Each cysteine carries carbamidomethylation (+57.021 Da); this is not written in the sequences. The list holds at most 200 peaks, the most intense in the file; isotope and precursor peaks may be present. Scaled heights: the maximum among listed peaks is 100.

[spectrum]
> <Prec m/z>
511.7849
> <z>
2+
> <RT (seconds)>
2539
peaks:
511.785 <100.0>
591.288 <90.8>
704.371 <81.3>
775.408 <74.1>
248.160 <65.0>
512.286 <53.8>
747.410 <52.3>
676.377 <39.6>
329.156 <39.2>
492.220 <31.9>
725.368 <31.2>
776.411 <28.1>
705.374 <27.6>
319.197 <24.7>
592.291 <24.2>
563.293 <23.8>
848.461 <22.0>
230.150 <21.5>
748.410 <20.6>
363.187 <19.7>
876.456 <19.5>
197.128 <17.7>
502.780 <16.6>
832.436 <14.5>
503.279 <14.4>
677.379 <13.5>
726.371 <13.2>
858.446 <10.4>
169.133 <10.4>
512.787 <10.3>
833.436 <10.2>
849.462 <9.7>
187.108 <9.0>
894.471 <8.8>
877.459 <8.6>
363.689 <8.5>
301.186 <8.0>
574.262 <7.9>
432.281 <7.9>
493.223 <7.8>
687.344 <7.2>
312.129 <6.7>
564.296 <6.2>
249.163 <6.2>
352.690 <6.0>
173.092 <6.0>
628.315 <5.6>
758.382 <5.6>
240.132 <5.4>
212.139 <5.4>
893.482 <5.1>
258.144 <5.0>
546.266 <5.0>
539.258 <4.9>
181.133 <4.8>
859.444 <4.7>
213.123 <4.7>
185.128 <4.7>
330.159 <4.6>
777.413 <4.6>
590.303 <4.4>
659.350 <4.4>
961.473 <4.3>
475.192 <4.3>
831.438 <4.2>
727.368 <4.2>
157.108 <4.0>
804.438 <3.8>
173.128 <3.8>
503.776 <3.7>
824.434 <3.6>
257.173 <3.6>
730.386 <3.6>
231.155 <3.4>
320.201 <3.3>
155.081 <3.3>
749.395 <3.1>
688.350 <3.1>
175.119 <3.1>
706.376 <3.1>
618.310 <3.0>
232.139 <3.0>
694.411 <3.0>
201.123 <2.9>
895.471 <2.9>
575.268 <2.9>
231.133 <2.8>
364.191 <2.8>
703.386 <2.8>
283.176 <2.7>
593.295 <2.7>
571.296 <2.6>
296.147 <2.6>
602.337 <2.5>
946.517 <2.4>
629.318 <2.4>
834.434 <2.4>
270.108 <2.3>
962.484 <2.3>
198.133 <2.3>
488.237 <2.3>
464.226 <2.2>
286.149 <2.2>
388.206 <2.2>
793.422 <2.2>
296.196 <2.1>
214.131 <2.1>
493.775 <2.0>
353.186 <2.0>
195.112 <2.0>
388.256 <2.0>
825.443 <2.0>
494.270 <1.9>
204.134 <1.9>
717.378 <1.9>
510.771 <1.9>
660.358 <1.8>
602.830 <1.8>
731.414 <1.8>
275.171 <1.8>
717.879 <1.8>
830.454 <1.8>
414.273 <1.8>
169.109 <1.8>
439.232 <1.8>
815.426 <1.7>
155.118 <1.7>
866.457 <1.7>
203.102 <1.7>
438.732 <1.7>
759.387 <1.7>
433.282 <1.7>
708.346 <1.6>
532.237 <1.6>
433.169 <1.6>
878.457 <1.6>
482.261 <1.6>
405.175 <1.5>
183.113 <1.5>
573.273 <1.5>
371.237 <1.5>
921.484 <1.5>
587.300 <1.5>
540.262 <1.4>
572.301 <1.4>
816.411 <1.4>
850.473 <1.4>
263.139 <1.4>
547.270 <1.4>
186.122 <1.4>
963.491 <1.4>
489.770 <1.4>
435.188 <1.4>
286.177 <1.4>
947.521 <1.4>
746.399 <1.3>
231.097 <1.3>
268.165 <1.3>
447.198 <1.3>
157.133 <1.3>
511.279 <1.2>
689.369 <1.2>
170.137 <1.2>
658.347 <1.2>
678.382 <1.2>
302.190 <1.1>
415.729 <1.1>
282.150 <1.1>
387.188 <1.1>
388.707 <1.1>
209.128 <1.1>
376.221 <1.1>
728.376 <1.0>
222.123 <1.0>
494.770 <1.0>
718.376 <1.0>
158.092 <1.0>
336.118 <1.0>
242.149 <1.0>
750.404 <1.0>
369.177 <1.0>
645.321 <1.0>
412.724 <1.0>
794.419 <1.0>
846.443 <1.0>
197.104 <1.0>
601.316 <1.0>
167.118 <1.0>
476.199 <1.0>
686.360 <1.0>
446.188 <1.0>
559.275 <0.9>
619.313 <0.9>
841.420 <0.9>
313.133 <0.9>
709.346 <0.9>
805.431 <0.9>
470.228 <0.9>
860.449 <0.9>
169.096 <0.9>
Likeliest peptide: RGDYVLATK
Confidence in the match: confident
Monoisotopic mass: 1021.5556 Da | Mass error: -0.4 ppm | Cleavages seen: 8 of 8 | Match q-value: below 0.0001 | Source protein: Oxidoreductase, aldo/keto reductase family (SPO1433, Q5LTI1) | Residues: 81-89 | Order not fixed by the main ion series: none
Annotated peaks: [(511.785, "precursor^2"), (591.288, "b5"), (704.371, "b6"), (775.408, "b7"), (248.160, "y2"), (512.286, "precursor^2 isotope"), (747.410, "a7"), (676.377, "a6"), (329.156, "b3"), (492.220, "b4"), (776.411, "b7 isotope"), (705.374, "b6 isotope"), (319.197, "y3"), (592.291, "b5 isotope"), (563.293, "a5"), (848.461, "a8"), (230.150, "y2-H2O"), (748.410, "a7 isotope"), (876.456, "b8"), (502.780, "precursor-H2O^2"), (503.279, "precursor-H2O^2 isotope"), (677.379, "a6 isotope"), (858.446, "b8-H2O"), (512.787, "precursor^2 2nd isotope"), (849.462, "a8 isotope"), (877.459, "b8 isotope"), (301.186, "y3-H2O"), (574.262, "b5-NH3"), (432.281, "y4"), (493.223, "b4 isotope"), (687.344, "b6-NH3"), (312.129, "b3-NH3"), (564.296, "a5 isotope"), (249.163, "y2 isotope"), (352.690, "b6^2"), (173.092, "int(AT)"), (758.382, "b7-NH3"), (859.444, "b8-H2O isotope"), (185.128, "int(LA)"), (330.159, "b3 isotope"), (777.413, "b7 2nd isotope"), (475.192, "b4-NH3"), (503.776, "precursor-H2O^2 2nd isotope"), (257.173, "y5-H2O^2"), (231.155, "y2-H2O isotope"), (320.201, "y3 isotope"), (155.081, "int(AT-H2O)"), (688.350, "b6-NH3 isotope"), (706.376, "b6 2nd isotope"), (694.411, "y6"), (575.268, "b5-NH3 isotope"), (231.133, "y2-NH3"), (593.295, "b5 2nd isotope"), (296.147, "b5^2"), (464.226, "a4"), (388.206, "b7^2"), (214.131, "b2"), (414.273, "y4-H2O"), (439.232, "b8^2 isotope"), (866.457, "y8"), (438.732, "b8^2"), (759.387, "b7-NH3 isotope"), (433.282, "y4 isotope"), (878.457, "b8 2nd isotope"), (573.273, "b5-H2O"), (850.473, "a8 2nd isotope"), (263.139, "int(YV)"), (435.188, "int(GDYV)"), (286.177, "int(LAT)"), (268.165, "int(LAT-H2O)"), (157.133, "int(LA-CO)"), (678.382, "a6 2nd isotope"), (302.190, "y3-H2O isotope"), (388.707, "b7^2 isotope"), (376.221, "int(YVL)"), (336.118, "int(GDY)"), (197.104, "b2-NH3"), (476.199, "b4-NH3 isotope"), (686.360, "b6-H2O"), (313.133, "b3-NH3 isotope"), (860.449, "b8-H2O 2nd isotope")]
Likely also present: VPVPGPQNGR, charge 2, m/z 510.78; its peaks: y1 175.119, b2 197.128, y2 232.139, b3 296.196, y5 571.296, y6 628.315, y7 725.368, y8 824.434, b9 846.443, y9 921.484

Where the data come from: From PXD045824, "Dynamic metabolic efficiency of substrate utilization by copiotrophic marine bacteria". Organisms in this study: Alteromonas macleodii and Ruegeria pomeroyi DSS-3. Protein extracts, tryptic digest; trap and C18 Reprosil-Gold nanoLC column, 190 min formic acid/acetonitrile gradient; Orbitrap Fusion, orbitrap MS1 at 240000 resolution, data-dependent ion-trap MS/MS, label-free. Protease: trypsin. Acquisition instrument: Orbitrap Fusion.